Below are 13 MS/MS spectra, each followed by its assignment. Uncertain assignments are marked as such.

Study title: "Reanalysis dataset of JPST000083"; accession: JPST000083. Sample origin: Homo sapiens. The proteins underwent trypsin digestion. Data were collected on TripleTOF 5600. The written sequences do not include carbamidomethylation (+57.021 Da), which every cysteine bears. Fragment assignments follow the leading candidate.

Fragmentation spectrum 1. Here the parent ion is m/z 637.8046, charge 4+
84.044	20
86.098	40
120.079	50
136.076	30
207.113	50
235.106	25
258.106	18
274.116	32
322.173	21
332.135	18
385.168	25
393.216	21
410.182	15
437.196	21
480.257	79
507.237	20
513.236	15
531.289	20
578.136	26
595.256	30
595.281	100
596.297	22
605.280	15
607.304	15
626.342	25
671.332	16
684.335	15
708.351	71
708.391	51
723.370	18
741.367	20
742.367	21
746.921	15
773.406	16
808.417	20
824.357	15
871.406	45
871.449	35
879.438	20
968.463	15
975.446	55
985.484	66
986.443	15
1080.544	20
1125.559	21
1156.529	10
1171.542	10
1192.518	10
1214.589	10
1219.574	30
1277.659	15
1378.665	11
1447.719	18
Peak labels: 480.257: y4, 595.281: y5, 985.484: y8, 235.106: b2, 975.446: b8, 1219.574: b10, 968.463: y8-NH3, 207.113: a2, 86.098: L/I immonium, 120.079: F immonium, 136.076: Y immonium
Potential peptides:
1. SFDFIHLDPFGTSVNYLDSAFR - highly likely
Mass error: -7.0 ppm | Protein: tRNA (guanine(27)-N(2))-dimethyltransferase (TRMT1L, Q7Z2T5)

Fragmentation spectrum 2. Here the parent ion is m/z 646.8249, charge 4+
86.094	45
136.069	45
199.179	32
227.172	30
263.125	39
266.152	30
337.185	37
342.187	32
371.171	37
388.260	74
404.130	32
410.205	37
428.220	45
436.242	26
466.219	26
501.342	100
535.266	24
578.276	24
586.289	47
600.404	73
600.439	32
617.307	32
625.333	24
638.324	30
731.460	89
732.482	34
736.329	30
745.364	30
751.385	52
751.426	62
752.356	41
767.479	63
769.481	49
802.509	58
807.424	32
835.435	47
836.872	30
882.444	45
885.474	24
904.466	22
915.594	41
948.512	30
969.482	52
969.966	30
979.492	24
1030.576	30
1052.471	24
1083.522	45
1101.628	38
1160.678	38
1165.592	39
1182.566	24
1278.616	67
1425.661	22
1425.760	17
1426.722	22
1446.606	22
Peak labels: 638.324: y5, 751.385: y6, 882.444: y7, 969.482: y8, 1083.522: y9, 745.364: y13(2+), 578.276: b5, 1182.566: b11, 86.094: L/I immonium
Potential peptides:
1. FFEGPVTGIFSGYVNSMLQEYAK - highly likely
Mass error: +13.5 ppm | Protein: Exportin-2 (CSE1L, P55060)

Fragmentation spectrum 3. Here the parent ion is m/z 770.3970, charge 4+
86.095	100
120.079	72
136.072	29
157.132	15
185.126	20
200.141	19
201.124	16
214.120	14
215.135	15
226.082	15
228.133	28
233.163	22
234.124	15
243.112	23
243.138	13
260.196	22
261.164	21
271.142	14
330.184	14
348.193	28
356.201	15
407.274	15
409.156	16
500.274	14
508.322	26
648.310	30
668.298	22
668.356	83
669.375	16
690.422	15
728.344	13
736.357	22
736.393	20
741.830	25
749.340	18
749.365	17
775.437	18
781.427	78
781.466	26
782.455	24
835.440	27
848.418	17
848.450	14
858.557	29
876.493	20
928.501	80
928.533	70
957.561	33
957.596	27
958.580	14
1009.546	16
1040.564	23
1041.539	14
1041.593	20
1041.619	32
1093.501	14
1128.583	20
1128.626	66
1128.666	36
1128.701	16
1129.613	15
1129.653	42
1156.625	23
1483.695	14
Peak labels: 260.196: y2, 407.274: y3, 508.322: y4, 668.356: y5, 781.427: y6, 928.501: y7, 1041.593: y8, 1128.626: y9, 185.126: b2, 348.193: b3, 1093.501: b10, 668.298: b12(2+), 741.830: b13(2+), 669.375: y11-H2O(2+), 330.184: b3-H2O, 157.132: a2, 201.124: LS internal, 243.112: QN internal, 261.164: FI internal, 409.156: CTF internal, 86.095: L/I immonium, 120.079: F immonium
Potential peptides:
1. LAYSNGKDDEQNFIQNLSLFLCTFLK - highly likely
Mass error: +13.7 ppm | Protein: Exportin-1 (XPO1, O14980)

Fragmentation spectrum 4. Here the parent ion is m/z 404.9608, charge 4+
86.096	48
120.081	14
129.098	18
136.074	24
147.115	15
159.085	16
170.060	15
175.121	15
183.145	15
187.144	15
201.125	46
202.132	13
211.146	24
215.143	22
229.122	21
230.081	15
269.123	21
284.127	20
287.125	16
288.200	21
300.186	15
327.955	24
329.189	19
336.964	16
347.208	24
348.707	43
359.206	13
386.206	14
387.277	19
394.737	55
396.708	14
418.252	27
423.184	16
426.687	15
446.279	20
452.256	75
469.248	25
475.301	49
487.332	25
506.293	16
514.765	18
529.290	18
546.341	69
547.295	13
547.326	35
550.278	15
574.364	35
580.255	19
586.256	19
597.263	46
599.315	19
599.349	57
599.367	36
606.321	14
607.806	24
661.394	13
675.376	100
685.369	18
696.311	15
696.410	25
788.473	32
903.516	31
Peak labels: 147.115: y1, 475.301: y4, 546.341: y5, 675.376: y6, 788.473: y7, 394.737: y7(2+), 452.256: y8(2+), 386.206: b5, 329.189: y6-H2O(2+), 607.806: y11-NH3(2+), 685.369: y13-H2O(2+), 269.123: b4-H2O, 597.263: b7-H2O, 86.096: L/I immonium
Potential peptides:
1. AGTGVDNVDLEAATRK - highly likely
Mass error: -1.5 ppm | Protein: D-3-phosphoglycerate dehydrogenase (PHGDH, O43175)

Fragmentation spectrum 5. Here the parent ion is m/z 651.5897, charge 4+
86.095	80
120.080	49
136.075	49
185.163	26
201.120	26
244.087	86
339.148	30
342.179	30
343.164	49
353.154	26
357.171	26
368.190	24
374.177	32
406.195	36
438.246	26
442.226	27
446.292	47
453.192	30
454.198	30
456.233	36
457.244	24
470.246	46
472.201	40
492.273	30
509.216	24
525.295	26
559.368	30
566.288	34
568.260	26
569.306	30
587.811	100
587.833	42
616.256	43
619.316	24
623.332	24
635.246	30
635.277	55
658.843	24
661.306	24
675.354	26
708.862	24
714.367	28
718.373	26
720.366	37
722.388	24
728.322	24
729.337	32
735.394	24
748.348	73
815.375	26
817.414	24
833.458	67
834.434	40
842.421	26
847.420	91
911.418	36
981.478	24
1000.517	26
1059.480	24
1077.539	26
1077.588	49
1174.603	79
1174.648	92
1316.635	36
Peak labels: 446.292: y4, 833.458: y7, 1077.588: y9, 1174.648: y10, 587.811: y10(2+), 343.164: b3, 472.201: b4, 635.277: b5, 748.348: b6, 847.420: b7, 1316.635: b11, 454.198: b4-H2O, 342.179: QNV internal, 406.195: EYL internal, 616.256: PPFCN internal, 729.337: PPFCNL internal, 86.095: L/I immonium, 120.080: F immonium, 136.075: Y immonium
Potential peptides:
1. DQVEYLVQQNVIPPFCNLLSVK - highly likely
Mass error: -6.5 ppm | Protein: Importin subunit alpha-4 (KPNA3, O00505)

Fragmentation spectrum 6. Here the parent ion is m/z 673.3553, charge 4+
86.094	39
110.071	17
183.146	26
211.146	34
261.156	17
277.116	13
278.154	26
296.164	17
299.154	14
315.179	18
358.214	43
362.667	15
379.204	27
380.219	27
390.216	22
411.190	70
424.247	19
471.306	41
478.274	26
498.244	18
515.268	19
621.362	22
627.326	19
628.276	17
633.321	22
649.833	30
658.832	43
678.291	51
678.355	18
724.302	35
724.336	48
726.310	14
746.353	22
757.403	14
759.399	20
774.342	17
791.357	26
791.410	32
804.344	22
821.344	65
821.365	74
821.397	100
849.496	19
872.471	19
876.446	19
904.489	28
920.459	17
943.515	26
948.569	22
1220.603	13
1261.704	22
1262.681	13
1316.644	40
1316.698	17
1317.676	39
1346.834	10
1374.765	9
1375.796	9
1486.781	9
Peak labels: 724.302: y5, 821.365: y6, 411.190: y6(2+), 1316.644: y11, 658.832: y11(2+), 277.116: b2, 678.291: b5, 1374.765: b11, 804.344: y6-NH3, 774.342: b6-NH3, 278.154: PPT-H2O internal, 296.164: PPT internal, 358.214: PLF internal, 515.268: LCQL internal, 86.094: L/I immonium
Potential peptides:
1. FELCQLLPLFLPPTTVPPECYR - about even

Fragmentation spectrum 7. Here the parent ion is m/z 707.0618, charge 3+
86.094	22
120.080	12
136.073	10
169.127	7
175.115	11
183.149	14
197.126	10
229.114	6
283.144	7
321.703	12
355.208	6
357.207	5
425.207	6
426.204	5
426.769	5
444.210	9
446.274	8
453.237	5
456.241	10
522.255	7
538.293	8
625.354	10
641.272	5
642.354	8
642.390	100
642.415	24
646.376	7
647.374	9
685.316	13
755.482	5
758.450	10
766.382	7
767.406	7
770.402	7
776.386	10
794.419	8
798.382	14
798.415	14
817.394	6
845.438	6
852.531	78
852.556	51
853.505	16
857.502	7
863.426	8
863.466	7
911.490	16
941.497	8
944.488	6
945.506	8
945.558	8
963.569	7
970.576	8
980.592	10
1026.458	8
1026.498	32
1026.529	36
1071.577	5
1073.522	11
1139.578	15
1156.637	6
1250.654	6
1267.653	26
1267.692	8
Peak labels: 446.274: y4, 642.390: y6, 321.703: y6(2+), 755.482: y7, 852.531: y8, 426.769: y8(2+), 980.592: y9, 685.316: b6, 798.415: b7, 911.490: b8, 1026.529: b9, 1139.578: b10, 1267.653: b11, 963.569: y9-NH3, 1250.654: b11-NH3, 425.207: PPTE internal, 522.255: PPPTE internal, 86.094: L/I immonium, 136.073: Y immonium
Potential peptides:
1. YPPPTELLDLQPLPVSALR - almost certain
Mass error: -4.2 ppm | Protein: U5 small nuclear ribonucleoprotein 200 kDa helicase (SNRNP200, O75643)

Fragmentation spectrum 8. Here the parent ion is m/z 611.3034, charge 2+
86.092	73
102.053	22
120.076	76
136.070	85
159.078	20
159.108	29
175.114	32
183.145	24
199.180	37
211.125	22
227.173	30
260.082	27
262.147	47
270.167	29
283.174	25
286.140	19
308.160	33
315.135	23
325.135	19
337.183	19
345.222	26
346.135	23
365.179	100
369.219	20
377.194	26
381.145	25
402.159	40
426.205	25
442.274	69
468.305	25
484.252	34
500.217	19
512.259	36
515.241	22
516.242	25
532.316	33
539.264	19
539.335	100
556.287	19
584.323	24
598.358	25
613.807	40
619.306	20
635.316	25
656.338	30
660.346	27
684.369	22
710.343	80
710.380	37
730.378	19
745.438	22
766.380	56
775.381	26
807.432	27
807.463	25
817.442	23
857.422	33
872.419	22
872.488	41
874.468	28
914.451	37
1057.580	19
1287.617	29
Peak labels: 262.147: y2, 710.343: y6, 857.422: y7, 914.451: y8, 308.160: b3, 365.179: b4, 512.259: b5, 484.252: a5
Potential peptides:
1. (pyro)-QPVGFVSFDSR - highly likely
Mass error: +7.9 ppm | Protein: RNA-binding protein with multiple splicing (RBPMS, Q93062)

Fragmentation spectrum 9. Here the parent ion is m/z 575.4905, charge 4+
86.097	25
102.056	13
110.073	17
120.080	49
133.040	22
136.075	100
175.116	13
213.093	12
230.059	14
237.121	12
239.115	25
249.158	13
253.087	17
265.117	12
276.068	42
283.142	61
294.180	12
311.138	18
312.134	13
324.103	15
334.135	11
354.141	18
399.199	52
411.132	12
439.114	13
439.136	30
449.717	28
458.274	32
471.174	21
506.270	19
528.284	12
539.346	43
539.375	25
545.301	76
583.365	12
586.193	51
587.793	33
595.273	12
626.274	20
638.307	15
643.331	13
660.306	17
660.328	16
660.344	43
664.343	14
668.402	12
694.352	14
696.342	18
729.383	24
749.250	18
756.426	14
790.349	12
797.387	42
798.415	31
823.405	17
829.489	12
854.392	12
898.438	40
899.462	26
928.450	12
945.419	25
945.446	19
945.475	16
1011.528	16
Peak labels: 175.116: y1, 458.274: y4, 545.301: y5, 660.328: y6, 797.387: y7, 399.199: y7(2+), 898.438: y8, 449.717: y8(2+), 1011.528: y9, 506.270: y9(2+), 587.793: y10(2+), 311.138: b2, 471.174: b3, 586.193: b4, 749.250: b5, 528.284: y5-NH3, 283.142: a2, 237.121: TY-CO internal, 239.115: TH internal, 265.117: TY internal, 324.103: YC internal, 354.141: THD internal, 86.097: L/I immonium, 110.073: H immonium, 120.080: F immonium, 136.075: Y immonium
Potential peptides:
1. FYCDYCDTYLTHDSPSVR - almost certain
Mass error: -1.2 ppm | Protein: U1 small nuclear ribonucleoprotein C (SNRPC, P09234)

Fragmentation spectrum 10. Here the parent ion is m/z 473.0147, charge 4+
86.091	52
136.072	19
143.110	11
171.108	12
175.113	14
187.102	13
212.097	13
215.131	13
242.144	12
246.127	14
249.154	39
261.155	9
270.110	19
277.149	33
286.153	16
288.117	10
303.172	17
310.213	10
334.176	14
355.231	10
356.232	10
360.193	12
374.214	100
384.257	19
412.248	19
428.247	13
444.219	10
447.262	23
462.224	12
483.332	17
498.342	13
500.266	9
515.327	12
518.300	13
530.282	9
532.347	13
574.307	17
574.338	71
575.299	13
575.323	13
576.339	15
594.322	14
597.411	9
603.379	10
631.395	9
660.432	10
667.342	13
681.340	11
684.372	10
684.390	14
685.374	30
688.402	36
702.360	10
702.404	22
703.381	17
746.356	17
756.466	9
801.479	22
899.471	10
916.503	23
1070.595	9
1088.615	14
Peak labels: 303.172: y2, 374.214: y3, 574.338: y5, 916.503: y8, 447.262: b4, 688.402: b7, 801.479: b8, 1088.615: b11, 286.153: y2-NH3, 684.372: y6-H2O, 685.374: y6-NH3, 899.471: y8-NH3, 500.266: y9-H2O(2+), 1070.595: b11-H2O, 270.110: ATD-H2O internal, 288.117: ATD internal, 334.176: YIG internal, 355.231: IGLA internal
Potential peptides:
1. LYIGLAGLATDVQTVAQR - highly likely
Mass error: -6.4 ppm | Protein: Proteasome subunit beta type-3 (PSMB3, P49720)

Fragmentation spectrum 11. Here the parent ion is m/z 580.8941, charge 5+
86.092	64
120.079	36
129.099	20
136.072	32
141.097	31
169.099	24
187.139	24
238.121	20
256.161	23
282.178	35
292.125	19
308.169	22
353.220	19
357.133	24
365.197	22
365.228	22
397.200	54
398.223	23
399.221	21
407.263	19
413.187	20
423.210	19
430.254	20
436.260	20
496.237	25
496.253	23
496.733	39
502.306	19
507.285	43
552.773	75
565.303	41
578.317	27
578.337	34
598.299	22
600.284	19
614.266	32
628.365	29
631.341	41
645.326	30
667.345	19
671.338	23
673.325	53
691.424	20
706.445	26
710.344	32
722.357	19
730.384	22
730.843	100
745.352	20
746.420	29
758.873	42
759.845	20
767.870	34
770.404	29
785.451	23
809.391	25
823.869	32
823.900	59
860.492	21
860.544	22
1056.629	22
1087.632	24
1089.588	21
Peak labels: 365.228: y3, 436.260: y4, 507.285: y5, 578.337: y6, 691.424: y7, 430.254: y9(2+), 1087.632: y11, 628.365: y13(2+), 496.237: b8(2+), 552.773: b9(2+), 673.325: b12(2+), 730.843: b13(2+), 353.220: PAIA internal, 565.303: PALDPA internal, 120.079: F immonium
Potential peptides:
1. SRDYTRPDLPSGDGQPALDPAIAAAFAK - highly likely
Mass error: -4.2 ppm | Protein: Polypyrimidine tract-binding protein 2 (PTBP2, Q9UKA9)

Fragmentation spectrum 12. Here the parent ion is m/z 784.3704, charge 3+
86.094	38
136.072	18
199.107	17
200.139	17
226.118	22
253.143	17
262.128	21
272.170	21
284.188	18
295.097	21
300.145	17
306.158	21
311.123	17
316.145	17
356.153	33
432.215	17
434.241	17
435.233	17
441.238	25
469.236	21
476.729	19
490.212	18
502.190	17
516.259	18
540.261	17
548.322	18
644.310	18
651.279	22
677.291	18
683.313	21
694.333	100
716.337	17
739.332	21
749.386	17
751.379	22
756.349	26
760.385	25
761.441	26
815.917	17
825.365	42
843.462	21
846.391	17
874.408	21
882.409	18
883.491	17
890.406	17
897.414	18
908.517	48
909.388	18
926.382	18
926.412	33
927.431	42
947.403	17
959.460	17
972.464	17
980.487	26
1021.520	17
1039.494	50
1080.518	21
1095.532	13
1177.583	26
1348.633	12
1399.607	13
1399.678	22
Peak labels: 306.158: y2, 694.333: y5, 825.365: y6, 926.412: y7, 1399.678: y11, 739.332: b6, 1039.494: b9, 677.291: y5-NH3, 909.388: y7-NH3, 86.094: L/I immonium, 136.072: Y immonium
Potential peptides:
1. NSFLNYNVSCILTMPQYMR - highly likely
Mass error: -0.6 ppm | Protein: Histone acetyltransferase KAT7 (KAT7, O95251)

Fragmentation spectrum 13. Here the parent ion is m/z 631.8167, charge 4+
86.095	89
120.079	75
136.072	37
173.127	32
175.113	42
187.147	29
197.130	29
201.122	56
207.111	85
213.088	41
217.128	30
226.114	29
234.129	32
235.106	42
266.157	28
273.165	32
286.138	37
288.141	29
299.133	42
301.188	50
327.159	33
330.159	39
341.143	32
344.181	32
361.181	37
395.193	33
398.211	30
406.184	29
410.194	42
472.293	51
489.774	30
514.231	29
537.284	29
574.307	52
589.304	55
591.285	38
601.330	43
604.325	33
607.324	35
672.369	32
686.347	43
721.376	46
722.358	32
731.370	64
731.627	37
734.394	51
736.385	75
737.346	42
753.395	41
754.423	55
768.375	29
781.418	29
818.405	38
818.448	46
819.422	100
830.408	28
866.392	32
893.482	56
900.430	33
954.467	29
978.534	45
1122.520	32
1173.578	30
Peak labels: 301.188: y3, 574.307: y5, 721.376: y6, 361.181: y6(2+), 818.405: y7, 753.395: b6, 589.304: b5-NH3, 736.385: b6-NH3, 1173.578: b10-NH3, 341.143: PDQ internal, 86.095: L/I immonium, 120.079: F immonium
Potential peptides:
1. QLLHNFPPDQLTSSGAPFWSGPK - about even